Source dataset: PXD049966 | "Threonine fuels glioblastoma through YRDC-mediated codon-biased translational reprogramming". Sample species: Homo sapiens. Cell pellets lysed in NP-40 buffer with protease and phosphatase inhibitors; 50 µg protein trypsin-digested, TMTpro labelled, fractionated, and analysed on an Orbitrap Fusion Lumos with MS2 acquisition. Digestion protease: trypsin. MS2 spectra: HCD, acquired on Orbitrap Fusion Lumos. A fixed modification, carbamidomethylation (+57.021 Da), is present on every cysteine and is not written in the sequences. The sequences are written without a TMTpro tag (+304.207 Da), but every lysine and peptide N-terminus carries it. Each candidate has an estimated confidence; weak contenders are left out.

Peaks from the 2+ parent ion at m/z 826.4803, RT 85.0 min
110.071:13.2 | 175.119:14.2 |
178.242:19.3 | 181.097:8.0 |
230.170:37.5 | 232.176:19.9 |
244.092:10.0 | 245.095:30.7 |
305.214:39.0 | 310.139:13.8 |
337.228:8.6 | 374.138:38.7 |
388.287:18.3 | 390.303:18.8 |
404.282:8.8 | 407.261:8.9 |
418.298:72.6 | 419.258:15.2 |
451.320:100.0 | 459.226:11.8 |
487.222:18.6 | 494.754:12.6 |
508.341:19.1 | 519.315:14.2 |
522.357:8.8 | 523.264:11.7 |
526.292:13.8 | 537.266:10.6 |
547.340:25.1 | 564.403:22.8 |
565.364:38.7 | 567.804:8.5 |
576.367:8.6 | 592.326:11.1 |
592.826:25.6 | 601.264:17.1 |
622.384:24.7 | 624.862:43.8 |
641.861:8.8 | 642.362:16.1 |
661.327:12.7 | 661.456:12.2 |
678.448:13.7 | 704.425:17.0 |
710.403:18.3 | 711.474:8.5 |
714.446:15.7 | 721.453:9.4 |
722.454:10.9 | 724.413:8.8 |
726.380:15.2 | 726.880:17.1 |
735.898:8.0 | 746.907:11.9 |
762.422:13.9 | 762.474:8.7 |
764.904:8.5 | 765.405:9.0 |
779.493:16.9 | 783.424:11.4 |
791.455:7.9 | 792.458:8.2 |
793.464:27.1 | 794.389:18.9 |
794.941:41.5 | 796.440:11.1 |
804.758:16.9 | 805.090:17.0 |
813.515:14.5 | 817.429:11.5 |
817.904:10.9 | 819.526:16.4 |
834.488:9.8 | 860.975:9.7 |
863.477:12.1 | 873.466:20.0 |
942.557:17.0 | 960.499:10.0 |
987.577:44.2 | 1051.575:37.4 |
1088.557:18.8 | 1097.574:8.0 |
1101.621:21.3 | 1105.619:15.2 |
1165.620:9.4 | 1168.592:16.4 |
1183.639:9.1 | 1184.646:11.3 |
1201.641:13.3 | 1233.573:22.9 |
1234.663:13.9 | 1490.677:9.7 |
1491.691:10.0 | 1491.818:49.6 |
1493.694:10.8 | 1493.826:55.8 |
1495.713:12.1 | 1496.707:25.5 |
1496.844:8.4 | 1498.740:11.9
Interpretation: IEYYSQLK
Reliability: very high
Elemental formula: C65[13C]14H124N12[15N]4O21; Theoretical neutral mass: 1650.9478 Da; Explained intensity: 25%; Backbone bonds with an ion: 7 of 7; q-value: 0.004; Species: Homo sapiens; Precursor neutral mass: 1650.946 Da; Order not shown by the fragments: none
Fragment matches:
  305.21 whole tag
  390.30 a1
  418.30 b1
  451.32 y1
  547.34 b2
  564.40 y2
  710.40 b3
  762.47 y4-NH3
  779.49 y4
  873.47 b4
  942.56 y5
  960.50 b5
  1088.56 b6
  1105.62 y6
  1183.64 b7-H2O
  1184.65 b7-H2O iso1
  1201.64 b7
  1234.66 y7